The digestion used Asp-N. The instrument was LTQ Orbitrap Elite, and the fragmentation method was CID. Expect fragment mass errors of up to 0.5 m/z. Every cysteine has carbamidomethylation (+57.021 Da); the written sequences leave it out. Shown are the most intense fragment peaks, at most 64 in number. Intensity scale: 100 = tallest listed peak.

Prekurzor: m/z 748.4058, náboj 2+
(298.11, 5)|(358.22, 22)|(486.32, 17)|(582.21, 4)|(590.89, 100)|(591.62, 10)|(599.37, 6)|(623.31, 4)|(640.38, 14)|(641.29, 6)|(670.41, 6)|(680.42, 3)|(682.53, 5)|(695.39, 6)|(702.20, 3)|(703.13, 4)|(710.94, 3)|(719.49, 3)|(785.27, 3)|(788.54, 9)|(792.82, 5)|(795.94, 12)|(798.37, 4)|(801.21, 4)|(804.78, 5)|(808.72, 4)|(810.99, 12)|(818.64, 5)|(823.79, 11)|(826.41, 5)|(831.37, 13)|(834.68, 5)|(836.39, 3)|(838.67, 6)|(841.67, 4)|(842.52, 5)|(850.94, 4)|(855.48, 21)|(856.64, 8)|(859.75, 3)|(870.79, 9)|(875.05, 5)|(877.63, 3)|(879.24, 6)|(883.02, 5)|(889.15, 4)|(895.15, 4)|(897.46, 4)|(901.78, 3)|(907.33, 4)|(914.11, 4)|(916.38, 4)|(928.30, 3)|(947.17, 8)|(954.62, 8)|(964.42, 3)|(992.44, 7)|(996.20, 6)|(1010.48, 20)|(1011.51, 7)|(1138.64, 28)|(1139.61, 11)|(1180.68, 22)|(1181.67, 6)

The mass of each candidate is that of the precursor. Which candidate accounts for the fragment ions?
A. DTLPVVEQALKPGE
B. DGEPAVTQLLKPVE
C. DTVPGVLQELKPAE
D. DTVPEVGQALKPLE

D, which is DTVPEVGQALKPLE. Series b and y, matched ions: 1 for A, 3 for B, 4 for C and 15 for D.

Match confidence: confident
Peaks accounted for:
590.89	y11^2
1138.64	b11
1180.68	y11
358.22	y3
855.48	y8
1010.48	b10
486.32	y4
640.38	y12^2
1139.61	b11 M+1
954.62	y9
856.64	y8 M+1
992.44	b10-H2O
1011.51	b10 M+1
670.41	y6
641.29	b6
1181.67	y11 M+1
599.37	y5
298.11	b3-H2O
826.41	b8
897.46	b9
623.31	b6-H2O
680.42	b7-H2O